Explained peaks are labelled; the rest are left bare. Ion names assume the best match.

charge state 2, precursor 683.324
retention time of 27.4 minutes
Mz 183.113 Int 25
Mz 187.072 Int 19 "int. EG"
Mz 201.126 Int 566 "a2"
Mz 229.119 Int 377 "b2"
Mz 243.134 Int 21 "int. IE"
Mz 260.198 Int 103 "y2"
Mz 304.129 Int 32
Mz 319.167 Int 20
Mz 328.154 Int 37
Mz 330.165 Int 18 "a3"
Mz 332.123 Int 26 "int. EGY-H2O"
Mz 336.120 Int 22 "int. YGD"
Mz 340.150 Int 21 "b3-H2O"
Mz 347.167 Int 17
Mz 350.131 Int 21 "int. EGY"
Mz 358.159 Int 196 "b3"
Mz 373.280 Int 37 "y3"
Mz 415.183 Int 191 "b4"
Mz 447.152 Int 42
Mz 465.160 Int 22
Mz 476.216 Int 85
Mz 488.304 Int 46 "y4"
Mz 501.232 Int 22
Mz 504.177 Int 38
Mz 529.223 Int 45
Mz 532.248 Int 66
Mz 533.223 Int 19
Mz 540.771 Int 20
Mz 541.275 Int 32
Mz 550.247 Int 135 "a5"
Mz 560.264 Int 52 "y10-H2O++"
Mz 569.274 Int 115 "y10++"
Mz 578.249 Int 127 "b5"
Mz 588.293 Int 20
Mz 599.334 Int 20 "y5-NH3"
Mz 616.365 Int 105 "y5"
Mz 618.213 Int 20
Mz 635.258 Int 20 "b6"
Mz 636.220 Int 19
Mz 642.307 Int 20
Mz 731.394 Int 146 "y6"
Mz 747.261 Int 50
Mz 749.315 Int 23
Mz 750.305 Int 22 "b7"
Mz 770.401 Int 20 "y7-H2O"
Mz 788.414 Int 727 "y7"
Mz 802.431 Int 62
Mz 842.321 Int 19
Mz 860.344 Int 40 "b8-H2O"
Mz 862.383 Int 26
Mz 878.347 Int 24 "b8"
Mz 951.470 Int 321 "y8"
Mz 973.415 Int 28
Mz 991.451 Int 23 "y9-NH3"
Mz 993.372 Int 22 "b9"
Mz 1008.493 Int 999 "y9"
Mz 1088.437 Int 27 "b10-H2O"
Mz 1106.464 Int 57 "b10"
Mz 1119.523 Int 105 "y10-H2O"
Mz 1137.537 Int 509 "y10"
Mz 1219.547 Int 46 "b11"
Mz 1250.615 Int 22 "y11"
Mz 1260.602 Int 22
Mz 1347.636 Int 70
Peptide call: DIEGYGDQDLLK, probability 0.50; DLEGYGDQDILK, probability 0.50
Observed mass: 1364.633 Da

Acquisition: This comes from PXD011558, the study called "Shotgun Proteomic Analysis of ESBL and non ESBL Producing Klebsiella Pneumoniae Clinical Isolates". The analysed material came from Klebsiella pneumoniae subsp. pneumoniae KP5-1. The proteins were cleaved with trypsin. Data acquired on TripleTOF 5600.